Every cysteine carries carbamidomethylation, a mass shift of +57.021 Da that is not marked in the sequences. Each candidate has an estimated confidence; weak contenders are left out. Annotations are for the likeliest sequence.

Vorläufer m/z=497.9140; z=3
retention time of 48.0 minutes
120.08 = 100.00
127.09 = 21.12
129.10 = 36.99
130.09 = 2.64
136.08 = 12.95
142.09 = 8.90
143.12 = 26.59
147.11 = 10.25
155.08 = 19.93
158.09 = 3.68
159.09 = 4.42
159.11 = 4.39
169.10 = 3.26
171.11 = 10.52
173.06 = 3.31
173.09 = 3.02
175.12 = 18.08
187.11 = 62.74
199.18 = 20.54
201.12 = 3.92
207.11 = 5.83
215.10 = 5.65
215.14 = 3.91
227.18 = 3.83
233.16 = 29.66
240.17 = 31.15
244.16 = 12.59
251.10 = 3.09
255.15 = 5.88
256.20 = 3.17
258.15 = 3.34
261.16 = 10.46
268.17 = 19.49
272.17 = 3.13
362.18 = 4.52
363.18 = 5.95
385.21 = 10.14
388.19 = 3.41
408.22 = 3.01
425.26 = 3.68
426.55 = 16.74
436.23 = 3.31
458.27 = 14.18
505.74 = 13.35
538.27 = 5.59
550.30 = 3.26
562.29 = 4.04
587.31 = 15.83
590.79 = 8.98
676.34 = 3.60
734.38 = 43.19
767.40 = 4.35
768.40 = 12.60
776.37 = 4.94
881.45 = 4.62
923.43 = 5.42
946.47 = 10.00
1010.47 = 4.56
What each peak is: 120.08: imm. F, 129.10: y(1)-H2O, 130.09: y(1)-NH3, 147.11: y(1), 187.11: a(2), 215.10: b(2), 244.16: y(2), 258.15: internal GIS, 268.17: internal PGI, 426.55: y(11)+++, 505.74: y(8)++, 538.27: y(4), 562.29: y(9)++, 590.79: y(10)++, 776.37: y(6), 923.43: y(7), 946.47: y(8)-CH4SO, 1010.47: y(8)
Match: DVPGISFTHFM[+15.9949]PK
Assignment confidence: 99%
Modifications: oxidation on M11
Molecular formula: C69H102N16O19S
Mass error: -1.8 ppm
Share of listed intensity explained: 45%
Bonds covered: 9 of 12
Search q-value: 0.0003
Measured neutral mass: 1490.720 Da
Residues the ladder does not order: D1-V2, T8-H9, F10-M11

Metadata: Digested with trypsin. For these measurements the instrument was Q Exactive Plus and fragmentation was done by HCD.